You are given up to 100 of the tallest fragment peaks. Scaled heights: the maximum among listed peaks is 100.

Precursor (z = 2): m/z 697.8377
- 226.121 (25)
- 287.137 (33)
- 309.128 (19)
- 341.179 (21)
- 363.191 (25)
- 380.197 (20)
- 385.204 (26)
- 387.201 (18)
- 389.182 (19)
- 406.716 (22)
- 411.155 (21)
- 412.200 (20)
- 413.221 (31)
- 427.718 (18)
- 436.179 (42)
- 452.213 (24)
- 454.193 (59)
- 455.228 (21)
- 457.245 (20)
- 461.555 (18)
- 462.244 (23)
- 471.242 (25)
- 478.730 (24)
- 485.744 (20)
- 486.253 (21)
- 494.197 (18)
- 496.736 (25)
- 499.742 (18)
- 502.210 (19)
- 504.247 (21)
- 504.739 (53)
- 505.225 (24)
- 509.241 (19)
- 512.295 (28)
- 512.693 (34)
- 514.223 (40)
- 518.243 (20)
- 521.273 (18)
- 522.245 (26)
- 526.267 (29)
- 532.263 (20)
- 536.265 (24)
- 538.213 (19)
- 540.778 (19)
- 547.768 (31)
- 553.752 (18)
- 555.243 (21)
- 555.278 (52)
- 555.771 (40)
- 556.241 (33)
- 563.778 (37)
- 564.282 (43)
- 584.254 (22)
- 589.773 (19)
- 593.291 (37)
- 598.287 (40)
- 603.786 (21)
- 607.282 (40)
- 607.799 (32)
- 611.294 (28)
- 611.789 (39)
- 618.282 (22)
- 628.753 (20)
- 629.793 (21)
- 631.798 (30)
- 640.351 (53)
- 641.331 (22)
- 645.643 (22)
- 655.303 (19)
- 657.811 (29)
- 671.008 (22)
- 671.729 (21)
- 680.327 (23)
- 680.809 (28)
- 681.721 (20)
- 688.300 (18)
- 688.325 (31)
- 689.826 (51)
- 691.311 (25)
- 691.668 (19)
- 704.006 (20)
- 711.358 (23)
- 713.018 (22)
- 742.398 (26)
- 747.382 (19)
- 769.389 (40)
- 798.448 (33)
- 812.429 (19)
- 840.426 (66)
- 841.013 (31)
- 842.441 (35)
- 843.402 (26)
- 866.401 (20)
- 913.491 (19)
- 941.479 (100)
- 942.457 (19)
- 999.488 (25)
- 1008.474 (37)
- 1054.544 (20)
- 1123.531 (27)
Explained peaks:
y4	454.193
y5	555.243
y11^2+	598.287
b4	413.221
b5	512.295
b6	640.351
b7	769.389
b7^2+	385.204
b8	840.426
b9	941.479
b9^2+	471.242
b11^2+	563.778
y4-H2O	436.179
y5-NH3	538.213
y11-NH3^2+	589.773
b8-NH3^2+	412.200
b9-H2O^2+	462.244
b10-H2O^2+	526.267
b11-NH3^2+	555.278
TQG internal	287.137
b11^2+ isotope	564.282
Best hit: AQGRVQEATQGSY
Estimated confidence: almost certain, 99%
Molecular formula: C57H91N19O22 | Calculated mass: 1393.6586 Da | Precursor mass error: +1.6 ppm | Intensity explained: 29% | Bonds covered: 8 of 12 | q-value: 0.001 | Protein: Oleosin (LOC101488878, A0A1S2Y8R4) | Taxon: Cicer arietinum | Neutral mass: 1393.661 Da | Termini: one end was not made by the enzyme

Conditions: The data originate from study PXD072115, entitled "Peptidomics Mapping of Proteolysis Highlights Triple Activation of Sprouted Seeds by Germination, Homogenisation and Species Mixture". The measurements were made on timsTOF Pro.